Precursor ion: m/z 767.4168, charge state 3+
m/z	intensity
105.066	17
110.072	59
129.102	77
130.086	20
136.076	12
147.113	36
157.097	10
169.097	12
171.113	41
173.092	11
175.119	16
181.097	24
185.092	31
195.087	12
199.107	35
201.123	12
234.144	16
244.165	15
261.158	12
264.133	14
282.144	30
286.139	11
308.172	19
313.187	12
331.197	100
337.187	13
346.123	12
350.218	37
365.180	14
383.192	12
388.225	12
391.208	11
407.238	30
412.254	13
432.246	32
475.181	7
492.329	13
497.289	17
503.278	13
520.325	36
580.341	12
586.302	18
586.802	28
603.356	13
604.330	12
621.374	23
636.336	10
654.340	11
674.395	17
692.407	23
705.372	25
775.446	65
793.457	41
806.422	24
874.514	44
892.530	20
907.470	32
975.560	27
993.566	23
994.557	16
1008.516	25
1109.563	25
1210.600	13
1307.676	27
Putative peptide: VLHGITATVTPTTTTTTTATPSK
Reliability: firm, 99%
Mass error: +0.6 ppm
Share of listed intensity explained: 80%
Bonds covered: 20 of 22
Protein match: 60S ribosome biogenesis protein Mak11 (NCU07864, Q7SBU5)
Residues: 69-91
Organism: Neurospora crassa
Observed mass: 2299.229 Da
Order taken from the database: V1-H3
Matched peaks:
147.113	y1 +K
234.144	y2 +S
331.197	y3 +P
432.246	y4 +T
503.278	y5 +A
604.330	y6 +T
705.372	y7 +T
806.422	y8 +T
907.470	y9 +T
1008.516	y10 +T
1109.563	y11 +T
1210.600	y12 +T
1307.676	y13 +P
654.340	y13(2+)
350.218	b3 +VLH
407.238	b4 +G
520.325	b5 +I
621.374	b6 +T
692.407	b7 +A
793.457	b8 +T
892.530	b9 +V
993.566	b10 +T
497.289	b10(2+)
129.102	y1-18
130.086	y1-17
313.187	y3-18
157.097	y3-18(2+)
603.356	b6-18
674.395	b7-18
775.446	b8-18
388.225	b8-18(2+)
874.514	b9-18
975.560	b10-18
492.329	a5
171.113	int. GI
173.092	int. TA
181.097	int. TP-18
185.092	int. PS
195.087	int. HG
199.107	int. TP
201.123	int. TV
286.139	int. TPS
308.172	int. LHG
110.072	imm(H)

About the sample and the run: Sampled organism(s): Neurospora crassa. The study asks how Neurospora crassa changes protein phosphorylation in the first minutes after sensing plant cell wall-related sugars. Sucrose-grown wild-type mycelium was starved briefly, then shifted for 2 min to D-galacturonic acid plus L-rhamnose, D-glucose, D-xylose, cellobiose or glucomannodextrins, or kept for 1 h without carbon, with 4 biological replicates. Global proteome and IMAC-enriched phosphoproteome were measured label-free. Recorded for this sample: strain: FGSC 2489; genotype: wild type; medium: Vogel's salts, pre-grown on 2% sucrose; treatment: glucomannodextrins; dose: 2 mM; time: 2 minute. The sample was digested using trypsin. Run on Q Exactive.